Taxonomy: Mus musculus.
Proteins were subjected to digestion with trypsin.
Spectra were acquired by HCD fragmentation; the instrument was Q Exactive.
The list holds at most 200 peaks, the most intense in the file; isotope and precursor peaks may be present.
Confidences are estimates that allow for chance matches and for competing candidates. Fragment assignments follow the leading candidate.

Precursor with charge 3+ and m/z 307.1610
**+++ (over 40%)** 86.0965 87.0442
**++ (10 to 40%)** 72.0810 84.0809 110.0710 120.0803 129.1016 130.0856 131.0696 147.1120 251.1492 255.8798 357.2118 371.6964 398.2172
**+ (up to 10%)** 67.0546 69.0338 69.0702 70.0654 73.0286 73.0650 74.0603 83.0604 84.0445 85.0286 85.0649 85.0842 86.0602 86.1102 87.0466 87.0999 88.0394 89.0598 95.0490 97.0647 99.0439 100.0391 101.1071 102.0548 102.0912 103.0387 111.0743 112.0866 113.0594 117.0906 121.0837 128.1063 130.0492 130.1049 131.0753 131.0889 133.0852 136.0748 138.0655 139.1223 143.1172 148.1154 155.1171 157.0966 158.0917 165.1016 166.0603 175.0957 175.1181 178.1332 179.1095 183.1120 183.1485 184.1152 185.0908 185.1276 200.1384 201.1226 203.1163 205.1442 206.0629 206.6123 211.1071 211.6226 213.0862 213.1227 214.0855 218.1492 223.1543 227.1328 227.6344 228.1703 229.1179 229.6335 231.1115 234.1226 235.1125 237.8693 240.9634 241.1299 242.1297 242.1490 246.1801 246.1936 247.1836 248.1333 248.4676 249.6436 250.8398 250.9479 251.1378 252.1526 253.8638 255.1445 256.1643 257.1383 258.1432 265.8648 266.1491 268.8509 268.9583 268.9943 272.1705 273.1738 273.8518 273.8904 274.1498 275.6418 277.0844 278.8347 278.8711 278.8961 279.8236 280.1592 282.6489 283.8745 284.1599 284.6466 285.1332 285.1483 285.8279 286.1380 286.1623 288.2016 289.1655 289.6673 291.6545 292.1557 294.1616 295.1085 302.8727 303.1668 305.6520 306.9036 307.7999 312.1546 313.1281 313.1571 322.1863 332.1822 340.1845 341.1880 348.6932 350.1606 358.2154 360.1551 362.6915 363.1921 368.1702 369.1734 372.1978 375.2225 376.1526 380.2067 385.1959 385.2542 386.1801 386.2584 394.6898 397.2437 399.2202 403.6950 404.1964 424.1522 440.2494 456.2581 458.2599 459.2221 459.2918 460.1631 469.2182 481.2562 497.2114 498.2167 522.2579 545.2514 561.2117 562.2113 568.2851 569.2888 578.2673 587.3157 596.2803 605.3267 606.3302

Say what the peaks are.
147.1120 is y(1)+; 74.0603 is y(1)++; 246.1801 is y(2)+; 375.2225 is y(3)+; 522.2579 is y(4)+; 403.6950 is y(6)++; 251.1492 is b(2)+; 398.2172 is b(3)+; 545.2514 is b(4)+; 129.1016 is y(1)-H2O+; 130.0856 is y(1)-NH3+; 228.1703 is y(2)-H2O+; 357.2118 is y(3)-H2O+; 179.1095 is y(3)-H2O++; 458.2599 is y(4)-CH4SO+; 605.3267 is y(5)-CH4SO+; 371.6964 is y(6)-CH4SO++; 394.6898 is y(6)-H2O++; 380.2067 is b(3)-H2O+; 481.2562 is b(4)-CH4SO+; 223.1543 is a(2)+; 285.8279 is p-CH4SO+++; 376.1526 is internal-M(ox)EV; 424.1522 is internal-FM(ox)E; 561.2117 is internal-HFM(ox)E; 72.0810 is V immonium; 84.0445 is E-H2O immonium; 84.0809 is K-NH3 immonium; 86.0965 is L/I immonium; 101.1071 is K immonium; 102.0548 is E immonium; 110.0710 is H immonium; 120.0803 is F immonium; 85.0842 is K-NH3 immonium isotope; 111.0743 is H immonium isotope; 121.0837 is F immonium isotope; 130.1049 is y(1)-H2O+ isotope; 148.1154 is y(1)+ isotope; 247.1836 is y(2)+ isotope; 252.1526 is b(2)+ isotope; 286.1623 is p-CH4SO+++ isotope; 358.2154 is y(3)-H2O+ isotope; 372.1978 is y(6)-CH4SO++ isotope; 399.2202 is b(3)+ isotope; 404.1964 is y(6)++ isotope; 562.2113 is internal-HFM(ox)E isotope; 606.3302 is y(5)-CH4SO+ isotope

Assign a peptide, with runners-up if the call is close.
LHFM(ox)EVK
Confidence: 99%
Could also be: -

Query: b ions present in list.
b2, b3 and b4.

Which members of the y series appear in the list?
y1, y2, y3, y4 and y6.